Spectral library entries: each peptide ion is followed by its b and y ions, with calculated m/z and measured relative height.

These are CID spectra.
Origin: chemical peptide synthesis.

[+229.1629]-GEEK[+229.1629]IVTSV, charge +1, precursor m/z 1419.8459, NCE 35
545.277;5 b3
875.576;12 y6
902.535;67 b4
1004.619;13 y7
1015.619;88 b5
1114.687;100 b6
1133.661;3 y8
1215.735;43 b7
1302.767;25 b8

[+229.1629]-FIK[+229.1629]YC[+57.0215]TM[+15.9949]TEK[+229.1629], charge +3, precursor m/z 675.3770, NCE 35
376.276;70 y1
377.239;47 b1
424.294;60 b3++
490.323;30 b2
505.318;80 y2
585.841;80 b5++
589.275;10 y7++
606.366;60 y3
636.365;77 b6++
709.882;43 b7++
753.401;17 y4
760.406;33 b8++
767.904;40 y8++
824.446;100 y9++
824.928;70 b9++
847.581;13 b3
854.449;30 y5
1010.644;7 b4
1014.480;13 y6
1177.543;7 y7
1271.722;3 b6
1648.848;3 b9

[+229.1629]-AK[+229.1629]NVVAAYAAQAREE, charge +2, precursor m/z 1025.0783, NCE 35
301.207;3 b1
433.204;3 y3
504.241;8 y4
504.741;2 y9++
540.259;1 y10++
556.863;42 b7++
632.300;6 y5
638.395;37 b8++
639.328;1 y12++
658.465;20 b2
673.913;45 b9++
703.337;15 y6
709.432;28 b10++
772.508;45 b3
773.461;30 b11++
774.374;35 y7
808.980;13 b12++
871.577;45 b4
874.978;28 y14++
887.030;66 b13++
937.437;100 y8
951.552;76 b14++
970.645;57 b5
1008.474;23 y9
1041.682;37 b6
1079.512;57 y10
1112.719;37 b7
1178.580;43 y11
1275.782;30 b8
1277.648;22 y12
1346.820;27 b9
1391.691;28 y13
1417.857;17 b10
1545.915;11 b11
1616.952;5 b12
1748.949;8 y14

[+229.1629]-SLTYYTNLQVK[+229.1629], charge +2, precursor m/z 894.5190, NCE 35
317.202;35 b1
376.276;100 y1
430.286;44 b2
475.344;60 y2
531.334;69 b3
603.403;61 y3
694.397;79 b4
716.487;44 y4
736.422;1 y10++
830.530;65 y5
857.461;77 b5
931.577;91 y6
958.508;39 b6
1072.551;45 b7
1094.641;98 y7
1185.635;49 b8
1257.704;60 y8
1313.694;56 b9
1358.752;50 y9
1412.762;41 b10
1471.836;15 y10

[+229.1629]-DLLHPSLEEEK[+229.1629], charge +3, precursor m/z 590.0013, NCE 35
345.197;5 b1
354.716;20 b4++
376.276;22 y1
403.242;5 b5++
438.747;4 y5++
446.758;21 b6++
458.281;8 b2
503.300;7 b7++
505.318;28 y2
530.790;73 y7++
567.821;39 b8++
571.365;43 b3
599.319;1 y8++
632.343;25 b9++
634.361;42 y3
696.864;14 b10++
708.424;100 b4
712.403;3 y10++
763.404;40 y4
805.477;6 b5
876.488;22 y5
963.520;10 y6
1005.593;1 b7
1060.572;8 y7

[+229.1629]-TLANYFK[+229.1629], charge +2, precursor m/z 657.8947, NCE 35
331.218;57 b1
376.276;49 y1
444.302;66 b2
515.339;64 b3
523.344;81 y2
629.382;65 b4
686.407;51 y3
792.445;60 b5
800.450;90 y4
871.488;100 y5
939.514;35 b6
984.572;74 y6

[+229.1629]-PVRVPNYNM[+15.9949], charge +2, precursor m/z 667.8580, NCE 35
280.096;4 y2
327.223;7 b1
426.291;11 b2
443.159;7 y3
446.782;11 b6++
504.750;4 y8++
528.314;22 b7++
582.393;26 b3
585.335;100 b8++
681.461;26 b4
753.324;7 y6
892.557;11 b6
909.425;11 y7
1055.620;15 b7
1169.663;15 b8

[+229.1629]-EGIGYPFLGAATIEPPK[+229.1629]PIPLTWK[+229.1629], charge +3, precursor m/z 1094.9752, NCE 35
359.213;1 b1
376.276;2 y1
416.234;2 b2
529.318;4 b3
562.355;2 y2
586.340;6 b4
663.403;3 y3
720.971;6 y8++
749.403;18 b5
769.497;6 y9++
818.024;100 y10++
873.540;17 y5
882.545;3 y11++
986.624;1 y6
989.611;2 y13++
993.524;7 b7
1025.129;1 y14++
1060.648;1 y15++
1083.676;9 y7
1106.608;5 b8
1145.701;1 y17++
1163.630;3 b9
1205.693;6 b19++
1234.667;3 b10
1267.761;6 y19++
1305.704;4 b11
1349.293;1 y20++
1361.285;1 b22++
1377.804;3 y21++
1406.752;4 b12
1440.934;2 y8
1462.856;1 y23++
1519.836;3 b13
1537.987;3 y9
1635.040;14 y10
1648.878;22 b14
1745.931;1 b15
1764.082;1 y11

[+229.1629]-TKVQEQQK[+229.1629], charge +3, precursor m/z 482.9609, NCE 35
230.160;5 b2++
252.671;9 y2++
279.694;4 b3++
316.700;15 y3++
331.218;2 b1
343.724;18 b4++
376.276;100 y1
381.221;13 y4++
408.245;40 b5++
445.251;26 y5++
459.313;55 b2
472.274;57 b6++
494.785;10 y6++
504.334;80 y2
536.303;52 b7++
558.381;49 b3
632.393;42 y3
686.440;44 b4
761.435;28 y4
815.482;17 b5
943.541;3 b6

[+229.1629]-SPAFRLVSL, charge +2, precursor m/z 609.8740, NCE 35
219.134;4 y2
317.202;30 b1
394.734;27 b5++
451.276;11 b6++
485.292;20 b3
500.811;27 b7++
544.327;28 b8++
587.388;5 y5
632.361;9 b4
734.456;3 y6
788.462;1 b5
805.493;3 y7
901.546;1 b6
902.546;100 y8
1000.614;3 b7

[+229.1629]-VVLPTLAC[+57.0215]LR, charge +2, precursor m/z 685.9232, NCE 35
288.203;2 y2
329.239;45 b1
428.307;55 b2
448.234;2 y3
519.271;5 y4
541.391;68 b3
632.355;3 y5
638.444;2 b4
733.403;2 y6
739.492;10 b5
830.455;100 y7
852.576;9 b6
923.613;14 b7
943.539;47 y8
1042.608;74 y9
1083.643;8 b8
1196.727;6 b9